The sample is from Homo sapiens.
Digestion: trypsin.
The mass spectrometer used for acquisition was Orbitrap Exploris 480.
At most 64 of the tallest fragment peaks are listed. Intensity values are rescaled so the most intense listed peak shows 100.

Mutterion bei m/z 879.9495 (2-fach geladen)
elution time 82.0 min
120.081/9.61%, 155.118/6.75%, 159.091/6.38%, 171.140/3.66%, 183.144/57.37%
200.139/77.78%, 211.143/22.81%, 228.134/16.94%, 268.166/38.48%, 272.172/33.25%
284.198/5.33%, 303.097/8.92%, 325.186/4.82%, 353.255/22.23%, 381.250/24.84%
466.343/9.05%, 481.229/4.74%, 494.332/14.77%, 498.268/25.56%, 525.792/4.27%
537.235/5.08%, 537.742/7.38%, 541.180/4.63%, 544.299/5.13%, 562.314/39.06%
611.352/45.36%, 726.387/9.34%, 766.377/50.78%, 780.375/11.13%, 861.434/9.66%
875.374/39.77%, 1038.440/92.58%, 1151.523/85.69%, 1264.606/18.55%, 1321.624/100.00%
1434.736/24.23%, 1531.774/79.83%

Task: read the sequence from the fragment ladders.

A neutral mass of 1757.884 Da follows from the precursor at m/z 879.9495 with charge 2+.

y series, C-terminal residue first, counted from water plus a proton (19.018):
y2 272.172: +253.154 = a gap that could be P + R
y4 498.268: +226.096 = a gap that could be E + P
y5 611.352: +113.084 = L/I
y6 726.387: +115.035 = D
y7 875.374: +148.987 = C(+45.99)
y8 1038.440: +163.066 = Y
y9 1151.523: +113.083 = L/I
y10 1264.606: +113.083 = L/I
y11 1321.624: +57.018 = G
y13 1531.774: +210.150 = a gap that could be L/I + P
Gap between the last y ion and the whole peptide (MH+): 227.12 = a gap that could be L/I + N, or Q + V

b series, read from the N-terminus, starting from a proton (1.007):
b2 228.134: +227.127 = a gap that could be A + R, or L/I + N, or Q + V
b3 325.186: +97.052 = P

The complement of y 1321.624 lies 113.09 from b 325.186: L/I

Result: [gap 227.127]PLGLLYC[+45.9877]DL[gap 226.096][gap 253.154], incomplete where a mass is shown. Read L as L or I.

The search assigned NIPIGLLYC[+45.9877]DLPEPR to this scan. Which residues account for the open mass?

227.127: NI, 227.127 by calculation
226.096: PE, 226.095 by calculation
253.154: PR, 253.154 by calculation
Calculated mass 1757.884 Da; observed 1757.884 Da.

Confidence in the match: very strong, 99%
Fragment annotation: y2 (272.17); y4 (498.27); y5 (611.35); y6 (726.39); y7 (875.37); y8 (1038.44); y9 (1151.52); y10 (1264.61); y11 (1321.62); y12 (1434.74); y13 (1531.77); y13++ (766.38); b2 (228.13); b3 (325.19); a2 (200.14); IP internal (211.14); PIG internal (268.17); IGL internal (284.20); IPIG internal (381.25); PIGLL internal (494.33); LYC[+45.9877]D internal (541.18)